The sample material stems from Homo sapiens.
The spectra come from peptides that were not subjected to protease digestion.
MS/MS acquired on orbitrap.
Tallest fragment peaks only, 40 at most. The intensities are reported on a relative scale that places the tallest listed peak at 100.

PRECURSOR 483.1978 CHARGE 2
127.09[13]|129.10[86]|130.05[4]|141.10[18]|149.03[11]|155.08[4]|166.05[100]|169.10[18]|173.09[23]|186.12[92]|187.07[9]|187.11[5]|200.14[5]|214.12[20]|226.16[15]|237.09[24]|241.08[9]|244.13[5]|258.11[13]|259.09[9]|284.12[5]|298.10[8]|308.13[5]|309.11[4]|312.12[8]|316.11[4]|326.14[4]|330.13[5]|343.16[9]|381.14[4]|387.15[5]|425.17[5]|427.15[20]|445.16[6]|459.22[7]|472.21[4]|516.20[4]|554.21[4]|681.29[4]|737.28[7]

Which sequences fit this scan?
NVEEADAAM(ox)
Estimated confidence: 90%
Other candidates: EEADAAMAAS (5%)
More than one peptide fits the precursor and some of the fragments.

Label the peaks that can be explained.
[(166.05, "y1"), (237.09, "y2"), (308.13, "y3"), (214.12, "b2"), (343.16, "b3"), (472.21, "b4"), (173.09, "y2-CH4SO"), (244.13, "y3-CH4SO"), (326.14, "b3-NH3"), (186.12, "a2"), (187.07, "int(AD)"), (241.08, "int(EE-H2O)"), (258.11, "int(ADA)"), (259.09, "int(EE)"), (298.10, "int(EAD-H2O)"), (312.12, "int(EEA-H2O)"), (316.11, "int(EAD)"), (330.13, "int(EEA)"), (387.15, "int(EADA)"), (445.16, "int(EEAD)")]

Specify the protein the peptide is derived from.
Heterogeneous nuclear ribonucleoprotein A0 (HNRNPA0, Q13151), residues 57 to 65.

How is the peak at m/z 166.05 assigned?
The peak at m/z 166.05 belongs to y1, i.e. the last residue (M), charge 1+.

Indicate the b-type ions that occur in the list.
b2, b3 and b4.

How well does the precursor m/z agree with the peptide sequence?
m/z (calc) = 483.1977; error = +0.3 ppm.